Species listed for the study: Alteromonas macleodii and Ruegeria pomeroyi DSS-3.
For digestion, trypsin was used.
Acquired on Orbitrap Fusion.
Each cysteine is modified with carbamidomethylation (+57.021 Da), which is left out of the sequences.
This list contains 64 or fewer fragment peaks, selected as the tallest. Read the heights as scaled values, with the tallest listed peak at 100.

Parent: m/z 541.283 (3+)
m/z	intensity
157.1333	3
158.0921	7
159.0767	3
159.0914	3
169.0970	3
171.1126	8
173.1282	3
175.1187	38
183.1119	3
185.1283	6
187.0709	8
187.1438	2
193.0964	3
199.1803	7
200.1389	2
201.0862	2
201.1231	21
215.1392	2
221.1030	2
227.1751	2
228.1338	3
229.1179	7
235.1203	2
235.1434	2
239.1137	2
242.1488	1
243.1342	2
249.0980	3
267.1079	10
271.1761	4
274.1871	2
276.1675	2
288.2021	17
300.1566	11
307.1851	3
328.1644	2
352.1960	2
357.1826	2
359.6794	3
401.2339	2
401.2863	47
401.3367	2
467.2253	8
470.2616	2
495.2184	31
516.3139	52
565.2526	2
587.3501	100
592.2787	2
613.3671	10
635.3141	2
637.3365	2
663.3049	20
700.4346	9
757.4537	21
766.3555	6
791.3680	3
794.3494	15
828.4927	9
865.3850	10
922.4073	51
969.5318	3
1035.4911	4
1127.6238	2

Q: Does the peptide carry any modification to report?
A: None to report.

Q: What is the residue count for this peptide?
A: Residue count: 15.

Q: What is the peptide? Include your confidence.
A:
#1 DLEHPAMAGIADLLR	99%

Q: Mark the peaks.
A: internal-IA-CO = 157.13 | y(1)-NH3 = 158.09 | internal-AD-CO = 159.08 | internal-PA = 169.10 | internal-GI = 171.11 | y(1) = 175.12 | internal-IA = 185.13 | internal-AD = 187.07 | internal-LL-CO = 199.18 | a(2) = 201.12 | internal-LE-CO = 215.14 | internal-LL = 227.18 | b(2) = 229.12 | internal-HP = 235.12 | internal-EH-CO = 239.11 | internal-AGI = 242.15 | internal-LE = 243.13 | internal-EH-H2O = 249.10 | internal-EH = 267.11 | y(2)-NH3 = 271.18 | y(2) = 288.20 | internal-IAD = 300.16 | y(3) = 401.29 | a(4) = 467.23 | b(4) = 495.22 | y(4) = 516.31 | y(5) = 587.35 | a(6) = 635.31 | b(6) = 663.30 | y(6) = 700.43 | y(7) = 757.45 | a(7) = 766.36 | b(7) = 794.35 | y(8) = 828.49 | b(8) = 865.39 | b(9) = 922.41 | b(10) = 1035.49 | y(11) = 1127.62